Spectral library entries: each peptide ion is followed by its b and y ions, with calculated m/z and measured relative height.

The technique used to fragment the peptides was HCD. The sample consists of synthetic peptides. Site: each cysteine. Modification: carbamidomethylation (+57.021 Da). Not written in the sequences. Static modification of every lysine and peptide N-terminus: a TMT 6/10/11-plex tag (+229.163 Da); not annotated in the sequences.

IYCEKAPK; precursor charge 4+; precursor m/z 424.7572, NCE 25
237.168  24.0 "y2^2+"
272.686  3.0 "y3^2+"
376.276  25.0 "y1"
397.570  8.0 "y6^3+"
451.315  39.0 "y4^2+"
473.328  100.0 "y2"
506.318  55.0 "b2"
515.837  33.0 "y5^2+"
544.366  14.0 "y3"
576.828  9.0 "b5^2+"
595.852  72.0 "y6^2+"
612.347  13.0 "b6^2+"

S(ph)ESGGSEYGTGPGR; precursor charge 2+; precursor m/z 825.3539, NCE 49
175.119  100.0 "y1"
232.140  8.0 "y2"
329.193  39.0 "y3"
386.215  73.0 "y4"
397.169  17.0 "b1"
487.262  25.0 "y5"
544.284  34.0 "y6"
707.347  44.0 "y7"
727.286  6.0 "b5"
836.390  13.0 "y8"
980.443  9.0 "y10"
1037.465  8.0 "y11"
1124.497  13.0 "y12"

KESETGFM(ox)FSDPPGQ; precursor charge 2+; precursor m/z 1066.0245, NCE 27
301.151  8.0 "y3"
398.203  100.0 "y4"
513.230  4.0 "y5"
587.428  1.0 "b1"
692.863  3.0 "b8^2+"
716.471  2.0 "b2"
766.397  3.0 "b9^2+"
809.913  3.0 "b10^2+"
867.426  59.0 "b11^2+"
915.953  6.0 "b12^2+"
932.545  2.0 "b4"
992.990  3.0 "b14^2+"
1033.593  2.0 "b5"
1237.683  2.0 "b7"
1384.718  1.0 "b8"
1733.846  9.0 "b11"

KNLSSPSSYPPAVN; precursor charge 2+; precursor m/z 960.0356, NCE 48
133.061  53.0 "y1"
232.129  50.0 "y2"
303.166  6.0 "y3"
400.219  46.0 "y4"
497.272  59.0 "y5"
586.856  51.0 "b7^2+"
587.428  71.0 "b1"
630.372  16.0 "b8^2+"
701.471  100.0 "b2"
814.555  33.0 "b3"
901.587  40.0 "b4"
988.619  32.0 "b5"
1172.704  8.0 "b7"
1259.736  4.0 "b8"

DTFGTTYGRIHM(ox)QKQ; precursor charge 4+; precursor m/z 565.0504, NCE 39
147.076  15.0 "y1"
345.197  37.0 "b1"
390.218  1.0 "y4^2+"
446.245  100.0 "b2"
458.747  3.0 "y5^2+"
493.591  2.0 "b11^3+"
504.334  37.0 "y2"
515.289  5.0 "y6^2+"
593.313  40.0 "b3"
614.812  25.0 "b9^2+"
621.851  16.0 "y8^2+"
632.393  19.0 "y3"
650.335  72.0 "b4"
703.382  19.0 "y9^2+"
704.375  8.0 "b14^3+"
739.883  15.0 "b11^2+"
751.382  20.0 "b5"
753.906  7.0 "y10^2+"
779.428  3.0 "y4"
804.430  2.0 "y11^2+"
832.941  2.0 "y12^2+"

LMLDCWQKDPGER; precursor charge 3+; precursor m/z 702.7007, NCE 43
175.119  27.0 "y1"
287.135  2.0 "y5^2+"
304.162  2.0 "y2"
343.254  20.0 "b1"
361.183  2.0 "y3"
458.236  100.0 "y4"
474.295  12.0 "b2"
587.379  3.0 "b3"
702.406  10.0 "b4"
824.933  2.0 "b9^2+"
862.436  3.0 "b5"

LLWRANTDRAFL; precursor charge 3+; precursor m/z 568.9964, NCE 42
132.102  21.0 "y1"
279.170  22.0 "y2"
343.254  86.0 "b1"
399.763  23.0 "b4^2+"
435.282  3.0 "b5^2+"
456.338  100.0 "b2"
492.303  12.0 "b6^2+"
506.309  36.0 "y4"
532.286  2.0 "y9^2+"
542.827  9.0 "b7^2+"
600.340  67.0 "b8^2+"
621.336  8.0 "y5"
625.325  10.0 "y10^2+"
642.418  14.0 "b3"
681.867  12.0 "y11^2+"
722.383  10.0 "y6"
836.426  11.0 "y7"
907.463  20.0 "y8"
1199.673  2.0 "b8"

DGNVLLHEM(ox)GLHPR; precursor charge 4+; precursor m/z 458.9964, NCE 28
175.119  8.7 "y1"
205.119  8.7 "y3^2+"
272.172  50.0 "y2"
331.496  21.7 "y8^3+"
345.197  2.2 "b1"
363.689  2.2 "y6^2+"
369.191  13.0 "y9^3+"
402.219  13.0 "b2"
406.885  10.9 "y10^3+"
409.231  23.9 "y3"
428.211  8.7 "y7^2+"
439.908  4.3 "y11^3+"
489.782  4.3 "b7^2+"
496.740  100.0 "y8^2+"
516.262  89.1 "b3"
553.282  67.4 "y9^2+"
579.336  6.5 "y5"
609.824  28.3 "y10^2+"
615.330  78.3 "b4"
627.821  2.2 "b9^2+"
656.332  15.2 "b10^2+"
659.358  2.2 "y11^2+"
712.874  6.5 "b11^2+"
726.372  4.3 "y6"
728.414  19.6 "b5"
841.498  6.5 "b6"
855.414  8.7 "y7"